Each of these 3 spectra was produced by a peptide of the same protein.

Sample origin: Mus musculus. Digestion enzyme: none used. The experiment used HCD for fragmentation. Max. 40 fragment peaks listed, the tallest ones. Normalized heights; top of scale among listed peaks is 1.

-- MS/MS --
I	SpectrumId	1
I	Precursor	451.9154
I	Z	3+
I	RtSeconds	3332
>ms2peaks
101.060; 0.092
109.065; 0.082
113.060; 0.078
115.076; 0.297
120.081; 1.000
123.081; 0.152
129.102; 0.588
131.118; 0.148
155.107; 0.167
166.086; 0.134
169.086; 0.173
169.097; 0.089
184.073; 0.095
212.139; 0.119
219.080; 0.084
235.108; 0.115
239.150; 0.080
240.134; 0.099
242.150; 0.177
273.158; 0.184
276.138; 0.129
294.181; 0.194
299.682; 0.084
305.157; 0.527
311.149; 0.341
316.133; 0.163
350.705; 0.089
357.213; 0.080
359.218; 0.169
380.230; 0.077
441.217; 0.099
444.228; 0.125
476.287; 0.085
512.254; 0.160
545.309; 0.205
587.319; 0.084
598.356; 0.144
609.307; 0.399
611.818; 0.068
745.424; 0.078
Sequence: LQKLDFPAM(+15.99)KF
Chance of being right: 0.99
Fragment annotation:
120.081: imm(F)
166.086: y1+
169.097: PA internal
219.080: AM(+15.99) internal
242.150: b2+
273.158: y5-CH4SO++
276.138: M(+15.99)K internal
294.181: y2+
299.682: b5++
305.157: y5++
316.133: PAM(+15.99) internal
357.213: KLD internal
441.217: y3+
444.228: PAM(+15.99)K internal
512.254: y4+
545.309: y5-CH4SO+
598.356: b5+
609.307: y5+
611.818: y10-H2O++
745.424: b6+

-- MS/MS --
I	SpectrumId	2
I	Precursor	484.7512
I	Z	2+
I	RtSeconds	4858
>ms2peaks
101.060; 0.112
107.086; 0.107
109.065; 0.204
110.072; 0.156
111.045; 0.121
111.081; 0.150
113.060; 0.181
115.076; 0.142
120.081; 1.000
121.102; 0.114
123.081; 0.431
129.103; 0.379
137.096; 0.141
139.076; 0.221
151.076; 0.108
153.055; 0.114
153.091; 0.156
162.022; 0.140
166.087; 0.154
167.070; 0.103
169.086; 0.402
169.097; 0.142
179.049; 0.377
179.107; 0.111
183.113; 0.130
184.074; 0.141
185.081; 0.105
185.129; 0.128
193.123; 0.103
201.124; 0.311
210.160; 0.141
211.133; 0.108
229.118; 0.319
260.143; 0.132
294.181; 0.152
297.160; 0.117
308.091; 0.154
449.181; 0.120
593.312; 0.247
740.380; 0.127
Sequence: LDFPAMKF
Chance of being right: 0.95
Fragment annotation:
120.081: imm(F)
166.087: y1+
201.124: a2+
229.118: b2+
294.181: y2+
297.160: y5++
593.312: y5+
740.380: y6+

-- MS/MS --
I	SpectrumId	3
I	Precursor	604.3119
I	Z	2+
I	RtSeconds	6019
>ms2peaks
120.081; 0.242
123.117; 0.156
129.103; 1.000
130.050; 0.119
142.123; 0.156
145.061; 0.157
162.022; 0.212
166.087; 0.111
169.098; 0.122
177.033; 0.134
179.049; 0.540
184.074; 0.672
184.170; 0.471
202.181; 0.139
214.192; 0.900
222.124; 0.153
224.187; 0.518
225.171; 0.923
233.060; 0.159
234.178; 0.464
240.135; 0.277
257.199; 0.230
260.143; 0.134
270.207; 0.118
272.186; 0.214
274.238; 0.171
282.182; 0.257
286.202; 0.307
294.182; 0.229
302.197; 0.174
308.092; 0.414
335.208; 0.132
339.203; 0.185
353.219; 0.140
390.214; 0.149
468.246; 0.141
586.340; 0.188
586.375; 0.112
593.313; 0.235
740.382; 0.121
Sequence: (-17.03)-QKLDFPAMKF
Chance of being right: 0.99
Fragment annotation:
120.081: imm(F)
166.087: y1+
222.124: b2-H2O+
240.135: b2+
294.182: y2+
335.208: b3-H2O+
353.219: b3+
468.246: b4+
593.313: y5+
740.382: y6+

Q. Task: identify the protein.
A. Lactoylglutathione lyase (Glo1, Q9CPU0).

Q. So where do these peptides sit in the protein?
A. LQKLDFPAMKF (58-68), QKLDFPAMKF (59-68), LDFPAMKF (61-68).

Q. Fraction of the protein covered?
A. Together they cover 11 out of 184 residues (6%).